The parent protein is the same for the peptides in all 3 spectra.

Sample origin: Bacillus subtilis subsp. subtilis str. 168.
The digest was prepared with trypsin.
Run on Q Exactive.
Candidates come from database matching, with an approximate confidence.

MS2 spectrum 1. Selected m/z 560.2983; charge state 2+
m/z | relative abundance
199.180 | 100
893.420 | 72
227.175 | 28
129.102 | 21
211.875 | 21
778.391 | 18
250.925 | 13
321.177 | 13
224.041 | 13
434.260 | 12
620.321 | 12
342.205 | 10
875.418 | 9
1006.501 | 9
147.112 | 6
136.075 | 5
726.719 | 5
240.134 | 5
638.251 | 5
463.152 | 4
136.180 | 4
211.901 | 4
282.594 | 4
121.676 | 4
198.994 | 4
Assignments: y1 +K 147.112, y3 +SS 321.177, y4 +L 434.260, y6 +GE 620.321, y8 +GT 778.391, y9 +D 893.420, y10 +L 1006.501, b2 +LL 227.175, b3 +D 342.205, y1-H2O 129.102, y9-H2O 875.418, a2 199.180
Best candidate: LLDGTGELSSK (confidence 0.99)

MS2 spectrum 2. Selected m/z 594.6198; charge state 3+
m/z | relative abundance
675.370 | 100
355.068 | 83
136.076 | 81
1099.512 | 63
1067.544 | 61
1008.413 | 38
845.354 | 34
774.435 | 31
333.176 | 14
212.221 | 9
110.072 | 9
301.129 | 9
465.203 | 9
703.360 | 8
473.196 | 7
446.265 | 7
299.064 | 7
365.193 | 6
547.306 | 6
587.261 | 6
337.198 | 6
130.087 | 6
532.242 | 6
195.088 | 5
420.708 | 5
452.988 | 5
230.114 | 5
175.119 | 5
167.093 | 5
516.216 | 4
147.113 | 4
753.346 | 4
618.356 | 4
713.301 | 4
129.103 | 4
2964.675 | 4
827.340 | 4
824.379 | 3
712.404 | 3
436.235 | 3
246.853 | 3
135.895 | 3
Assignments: y1 +K 147.113, y3 +GE 333.176, y3²⁺ 167.093, y4 +I 446.265, y5 +T 547.306, y6 +A 618.356, y7 +G 675.370, y8 +V 774.435, b2 +YH 301.129, b4 +TN 516.216, b5 +A 587.261, b8 +GSN 845.354, b9 +Y 1008.413, y1-H2O 129.103, y1-NH3 130.087, b7-H2O 713.301, b8-H2O 827.340, int. GAT 230.114, imm H 110.072, imm Y 136.076
Best candidate: YHTNAGSNYVGATIGEK (confidence 0.99)

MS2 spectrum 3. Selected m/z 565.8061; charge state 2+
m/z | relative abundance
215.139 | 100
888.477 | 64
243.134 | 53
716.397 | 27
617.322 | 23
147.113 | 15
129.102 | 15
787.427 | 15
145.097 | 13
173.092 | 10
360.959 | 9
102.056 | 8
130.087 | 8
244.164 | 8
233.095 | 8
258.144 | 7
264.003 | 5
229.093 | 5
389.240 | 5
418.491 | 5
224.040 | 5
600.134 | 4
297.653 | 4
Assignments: y1 +K 147.113, y3 +LE 389.240, y5 +NN 617.322, y6 +V 716.397, y7 +A 787.427, y8 +T 888.477, b2 +LE 243.134, y1-H2O 129.102, y1-NH3 130.087, y2-H2O 258.144, a2 215.139, int. TA-CO 145.097, int. TA 173.092, int. NN 229.093, imm E 102.056
Best candidate: LETAVNNLEK (confidence 0.99)

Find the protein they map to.
Uncharacterized protein YhgE (yhgE, P32399).

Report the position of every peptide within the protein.
YHTNAGSNYVGATIGEK (132-148), LETAVNNLEK (321-330), LLDGTGELSSK (531-541).

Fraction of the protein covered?
Coverage = 38/775 residues = 5%.